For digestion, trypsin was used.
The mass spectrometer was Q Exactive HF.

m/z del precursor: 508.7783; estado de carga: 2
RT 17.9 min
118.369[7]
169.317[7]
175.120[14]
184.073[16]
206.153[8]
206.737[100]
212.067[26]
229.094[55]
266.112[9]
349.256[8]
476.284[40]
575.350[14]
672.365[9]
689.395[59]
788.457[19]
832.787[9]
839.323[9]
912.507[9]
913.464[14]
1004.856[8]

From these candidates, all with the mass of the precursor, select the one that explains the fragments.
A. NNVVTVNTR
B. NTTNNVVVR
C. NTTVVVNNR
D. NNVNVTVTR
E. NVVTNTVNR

D
b and y ions matched in the spectrum: 4 for A, 1 for B, 1 for C, 6 for D and 1 for E.

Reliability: 99%
Peak assignments: 175.120 (y1) | 212.067 (b2-NH3) | 229.094 (b2) | 476.284 (y4) | 575.350 (y5) | 672.365 (y6-NH3) | 689.395 (y6) | 788.457 (y7)